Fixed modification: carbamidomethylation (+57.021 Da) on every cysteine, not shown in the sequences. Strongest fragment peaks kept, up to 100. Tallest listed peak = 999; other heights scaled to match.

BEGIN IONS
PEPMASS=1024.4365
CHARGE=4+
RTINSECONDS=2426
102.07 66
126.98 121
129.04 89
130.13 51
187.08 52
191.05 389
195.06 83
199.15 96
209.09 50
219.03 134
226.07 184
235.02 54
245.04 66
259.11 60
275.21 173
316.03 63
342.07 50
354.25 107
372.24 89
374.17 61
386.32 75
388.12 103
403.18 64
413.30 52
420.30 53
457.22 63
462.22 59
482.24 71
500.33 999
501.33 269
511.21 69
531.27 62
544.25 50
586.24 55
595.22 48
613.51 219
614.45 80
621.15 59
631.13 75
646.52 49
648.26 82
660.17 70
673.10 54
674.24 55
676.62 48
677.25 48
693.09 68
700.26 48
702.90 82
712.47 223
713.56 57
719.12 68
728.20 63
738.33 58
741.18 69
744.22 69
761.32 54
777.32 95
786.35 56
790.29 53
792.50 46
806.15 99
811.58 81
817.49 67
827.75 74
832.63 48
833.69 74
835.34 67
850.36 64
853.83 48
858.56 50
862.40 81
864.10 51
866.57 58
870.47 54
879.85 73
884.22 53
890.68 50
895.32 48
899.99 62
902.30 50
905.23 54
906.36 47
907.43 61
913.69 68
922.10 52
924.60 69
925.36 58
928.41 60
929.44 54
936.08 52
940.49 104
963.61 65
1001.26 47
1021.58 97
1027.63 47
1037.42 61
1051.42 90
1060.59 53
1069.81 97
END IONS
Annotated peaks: y2 +KK = 275.21 | y3 +Q = 403.18 | y4 +P = 500.33 | y5 +I = 613.51 | y6 +V = 712.47 | y7 +V = 811.58 | y8 +E = 940.49 | y9 +E = 1069.81 | y19++ = 1060.59 | b2 +M(ox)A = 219.03 | a2 = 191.05 | y4 M+1 = 501.33 | y5 M+1 = 614.45 | y6 M+1 = 713.56
Match: M(ox)APPPKEVEEDSEDEEM(ox)SEDEDDSSGEEEVVIPQKK
Conf.: fairly high, 90%
Alternatives: none in contention
Formula: C166H260N40O76S2; Calculated monoisotopic mass: 4093.7151 Da; Precursor mass error: +0.4 ppm; Share of listed intensity explained: 34%; Bond coverage: 10 of 35; Protein: Nucleolin (Ncl, P09405); Protein positions: 17-52; Protein's organism: Mus musculus; Order not fixed by the main ion series: M1-A2, P3-M17, S18-E27

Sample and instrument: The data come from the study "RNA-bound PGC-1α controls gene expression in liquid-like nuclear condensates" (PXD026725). Organism: Mus musculus. Proteins were digested with trypsin. MS2 resolution: low (0.5 m/z tolerance).